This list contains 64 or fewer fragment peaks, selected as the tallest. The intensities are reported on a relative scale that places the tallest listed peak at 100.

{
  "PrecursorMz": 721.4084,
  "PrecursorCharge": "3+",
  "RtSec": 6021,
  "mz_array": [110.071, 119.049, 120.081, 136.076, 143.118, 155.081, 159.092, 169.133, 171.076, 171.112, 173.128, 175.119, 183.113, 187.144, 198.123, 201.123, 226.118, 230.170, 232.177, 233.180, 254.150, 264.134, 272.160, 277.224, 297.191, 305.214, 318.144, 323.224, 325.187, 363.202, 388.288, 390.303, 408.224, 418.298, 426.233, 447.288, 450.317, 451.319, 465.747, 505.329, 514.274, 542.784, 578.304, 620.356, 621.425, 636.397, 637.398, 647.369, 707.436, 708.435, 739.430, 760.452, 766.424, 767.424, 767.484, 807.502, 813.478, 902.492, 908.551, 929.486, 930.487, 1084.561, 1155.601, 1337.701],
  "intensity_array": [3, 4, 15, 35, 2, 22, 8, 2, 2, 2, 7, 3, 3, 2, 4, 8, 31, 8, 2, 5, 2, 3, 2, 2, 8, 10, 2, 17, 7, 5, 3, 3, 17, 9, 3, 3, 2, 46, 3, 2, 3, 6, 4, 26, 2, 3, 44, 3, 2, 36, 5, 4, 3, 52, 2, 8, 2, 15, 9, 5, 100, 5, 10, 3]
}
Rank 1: (tmtpro)-ISDFYPGAVTVAWK(tmtpro) - very strong, 99%
Mods: a TMTpro tag on the N-terminus and a TMTpro tag on K14
Formula: C91[13C]14H158N18[15N]4O26
Calculated mass: 2161.2069 Da
Error: -1.6 ppm
Explained intensity: 79%
Backbone bonds with an ion: 12 of 13
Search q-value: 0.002
Observed mass: 2161.203 Da
Termini: one end was not made by the enzyme
Residues whose order the peaks leave open: P6-G7
Marked peaks: 930.487 -> b5; 767.424 -> b4; 451.319 -> y1; 637.398 -> y2; 708.435 -> y3; 136.076 -> Imm-Y; 226.118 -> internal PGA; 620.356 -> b3; 155.081 -> internal PG; 120.081 -> Imm-F; 902.492 -> a5; 1155.601 -> b8; 305.214 -> intact tag; 908.551 -> y5; 418.298 -> b1; 159.092 -> Imm-W; 807.502 -> y4; 201.123 -> internal VT; 325.187 -> internal PGAV; 173.128 -> internal VT-CO; 1084.561 -> b7; 739.430 -> a4; 183.113 -> internal VT-H2O; 426.233 -> internal PGAVT; 1337.701 -> b10-H2O; 390.303 -> a1; 272.160 -> internal AVT; 254.150 -> internal AVT-H2O; 318.144 -> internal YPG; 171.112 -> internal AV; 505.329 -> b2; 143.118 -> internal AV-CO

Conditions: Taxon: Homo sapiens. The proteins had been digested by trypsin. Instrument and fragmentation method: Orbitrap Exploris 480, HCD.